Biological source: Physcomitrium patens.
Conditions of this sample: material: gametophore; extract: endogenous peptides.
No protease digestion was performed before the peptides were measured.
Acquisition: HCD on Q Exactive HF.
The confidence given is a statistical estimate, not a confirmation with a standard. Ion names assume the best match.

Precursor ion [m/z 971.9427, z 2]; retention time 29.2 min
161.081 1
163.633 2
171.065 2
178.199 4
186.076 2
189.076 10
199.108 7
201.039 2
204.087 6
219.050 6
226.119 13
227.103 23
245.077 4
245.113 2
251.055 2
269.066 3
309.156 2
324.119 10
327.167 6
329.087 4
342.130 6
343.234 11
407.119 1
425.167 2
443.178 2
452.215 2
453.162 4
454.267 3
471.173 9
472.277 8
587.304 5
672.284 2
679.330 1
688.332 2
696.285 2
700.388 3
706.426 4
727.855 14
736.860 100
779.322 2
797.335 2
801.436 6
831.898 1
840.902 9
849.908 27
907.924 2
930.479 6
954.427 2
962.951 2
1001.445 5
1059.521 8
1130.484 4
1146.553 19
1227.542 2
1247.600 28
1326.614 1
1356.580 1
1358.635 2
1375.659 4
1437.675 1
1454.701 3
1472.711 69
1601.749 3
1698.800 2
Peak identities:
343.234  y3 +PVK
472.277  y4 +E
587.304  y5 +D
700.388  y6 +I
801.436  y7 +T
930.479  y8 +E
1059.521  y9 +E
1146.553  y10 +S
1247.600  y11 +T
1375.659  y12 +Q
688.332  y12++
1472.711  y13 +P
736.860  y13++
1601.749  y14 +E
1698.800  y15 +P
849.908  y15++
245.077  b2 +ED
342.130  b3 +P
471.173  b4 +E
696.285  b6 +PQ
797.335  b7 +T
1356.580  b12
454.267  y4-H2O
1358.635  y12-NH3
679.330  y12-H2O++
1454.701  y13-H2O
727.855  y13-H2O++
840.902  y15-H2O++
324.119  b3-H2O
453.162  b4-H2O
779.322  b7-H2O
443.178  a4
199.108  internal-PE-CO
226.119  internal-PQ
227.103  internal-PE
309.156  internal-PQT-H2O
327.167  internal-PQT
452.215  internal-PEPQ
672.284  internal-PQTSEE
Plausible peptides:
  EDPEPQTSEETIDEPVK: near certain
Formula: C81H127N19O36 | Precursor error: +0.9 ppm | Bond coverage: 13 of 16 | Residues the ladder does not order: E1-D2, P15-K17